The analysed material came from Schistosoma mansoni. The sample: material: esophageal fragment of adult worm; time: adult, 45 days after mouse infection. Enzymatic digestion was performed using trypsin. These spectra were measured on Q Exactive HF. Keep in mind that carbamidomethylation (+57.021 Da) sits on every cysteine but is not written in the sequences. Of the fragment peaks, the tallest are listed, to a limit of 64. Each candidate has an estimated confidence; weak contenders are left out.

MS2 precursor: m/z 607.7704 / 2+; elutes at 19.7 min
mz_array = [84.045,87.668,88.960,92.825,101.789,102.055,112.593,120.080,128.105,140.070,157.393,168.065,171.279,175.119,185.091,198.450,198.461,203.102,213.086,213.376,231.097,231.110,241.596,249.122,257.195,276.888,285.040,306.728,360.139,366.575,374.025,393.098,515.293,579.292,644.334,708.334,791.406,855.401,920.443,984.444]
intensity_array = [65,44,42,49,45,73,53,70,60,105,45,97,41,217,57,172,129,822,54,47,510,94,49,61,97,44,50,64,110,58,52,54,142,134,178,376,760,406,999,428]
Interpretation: TEEFEEM(+15.99)KR
Assignment confidence: high
PTMs: oxidation on M7 | Elemental formula: C50H79N13O20S | Precursor error: -1.9 ppm | Intensity explained: 77% | Bond coverage: 5 of 8 | Observed mass: 1213.526 Da | Order not fixed by the main ion series: T1-E2, E6-K8
Explained peaks: 84.045 is imm(E-H2O), 102.055 is imm(E), 120.080 is imm(F), 175.119 is y1, 203.102 is a2, 213.086 is b2-H2O, 231.097 is b2, 360.139 is b3, 515.293 is y4-CH4SO, 579.292 is y4, 644.334 is y5-CH4SO, 708.334 is y5, 791.406 is y6-CH4SO, 855.401 is y6, 920.443 is y7-CH4SO, 984.444 is y7